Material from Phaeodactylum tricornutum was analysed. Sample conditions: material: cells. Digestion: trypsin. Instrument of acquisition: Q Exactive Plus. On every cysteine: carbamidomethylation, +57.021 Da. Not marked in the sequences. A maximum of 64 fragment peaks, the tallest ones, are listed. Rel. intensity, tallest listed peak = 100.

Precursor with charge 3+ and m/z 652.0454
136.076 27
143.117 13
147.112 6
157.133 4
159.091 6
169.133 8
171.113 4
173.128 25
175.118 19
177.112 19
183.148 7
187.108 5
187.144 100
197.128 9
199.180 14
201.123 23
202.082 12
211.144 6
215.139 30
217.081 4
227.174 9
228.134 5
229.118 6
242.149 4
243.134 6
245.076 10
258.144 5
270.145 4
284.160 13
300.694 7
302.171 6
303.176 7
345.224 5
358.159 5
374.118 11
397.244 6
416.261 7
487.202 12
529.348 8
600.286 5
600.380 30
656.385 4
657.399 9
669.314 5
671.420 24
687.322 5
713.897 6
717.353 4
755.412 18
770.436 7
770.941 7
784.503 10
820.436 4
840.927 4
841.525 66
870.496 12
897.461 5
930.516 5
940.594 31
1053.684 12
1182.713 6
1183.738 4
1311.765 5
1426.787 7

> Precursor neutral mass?
M = (m/z − 1.00728) × 3 = 1953.114 Da.

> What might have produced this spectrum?
#1 TLSLLDEELVGLAPVKTR [very high]

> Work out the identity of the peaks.
175.118 y1; 600.380 y5; 300.694 y5++; 671.420 y6; 784.503 y7; 841.525 y8; 940.594 y9; 1053.684 y10; 1182.713 y11; 1311.765 y12; 656.385 y12++; 1426.787 y13; 713.897 y13++; 770.436 y14++; 870.496 y16++; 215.139 b2; 302.171 b3; 197.128 b2-H2O; 284.160 b3-H2O; 397.244 b4-H2O; 187.144 a2; 143.117 GL-CO internal; 171.113 GL internal; 173.128 LS-CO internal; 199.180 LL-CO internal; 201.123 LS internal; 217.081 DE-CO internal; 227.174 LL internal; 229.118 LD internal; 242.149 GLA internal; 243.134 EL internal; 245.076 DE internal; 358.159 LDE internal; 374.118 DEE internal; 487.202 LDEE internal; 770.941 y14++ iso1

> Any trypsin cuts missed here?
Missed sites: 1, after K16.